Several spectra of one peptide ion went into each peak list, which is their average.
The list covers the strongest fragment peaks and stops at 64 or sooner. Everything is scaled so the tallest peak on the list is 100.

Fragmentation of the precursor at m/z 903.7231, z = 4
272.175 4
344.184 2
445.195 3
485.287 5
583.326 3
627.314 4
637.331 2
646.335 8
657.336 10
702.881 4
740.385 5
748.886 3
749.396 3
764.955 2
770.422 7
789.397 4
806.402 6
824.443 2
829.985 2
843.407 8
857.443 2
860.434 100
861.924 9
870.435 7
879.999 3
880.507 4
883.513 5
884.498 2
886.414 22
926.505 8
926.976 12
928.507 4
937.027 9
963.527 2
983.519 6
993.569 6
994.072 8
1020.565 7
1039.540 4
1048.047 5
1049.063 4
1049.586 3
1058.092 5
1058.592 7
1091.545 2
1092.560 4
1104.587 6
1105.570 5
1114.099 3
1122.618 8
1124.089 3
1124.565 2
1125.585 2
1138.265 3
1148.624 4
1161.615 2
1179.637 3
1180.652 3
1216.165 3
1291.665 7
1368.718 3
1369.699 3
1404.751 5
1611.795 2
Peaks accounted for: 272.18 = y2 +PR, 485.29 = y4 +NV, 657.34 = y6 +GD, 770.42 = y7 +I, 883.51 = y8 +L, 1020.57 = y9 +H, 1148.62 = y10 +Q, 1368.72 = y12 +GY, 748.89 = y13++ +Q, 1611.80 = y14 +D, 806.40 = y14++, 870.44 = y15++ +Q, 926.98 = y16++ +L, 983.52 = y17++ +L, 1048.05 = y18++ +E, 1104.59 = y19++ +I, 963.53 = b9, 1092.56 = b10 +E, 1291.67 = b12 +QA, 646.34 = b12++, 1404.75 = b13 +I, 702.88 = b13++, 937.03 = b17++, 1122.62 = b20++ +QDQ, 740.39 = y13-NH3++, 861.92 = y15-NH3++, 1039.54 = y18-NH3++, 637.33 = b12-H2O++, 928.51 = b17-NH3++, 1114.10 = b20-NH3++, 749.40 = y13++ isotope, 1369.70 = y12 isotope
Likeliest peptide: SLSFSEAKLEQAIIELLQDQGYQHLIGDNVPR [99%]
Modified residues: none | Chemical formula: C160H255N43O52 | Calculated mass: 3610.8631 Da | Explained intensity: 43% | Stretches of unproven order: S1-L9, Q11-A12, G21-Y22, G27-D28, N29-V30, P31-R32

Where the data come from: Sampled organism(s): Escherichia coli. Fragmentation was carried out by HCD.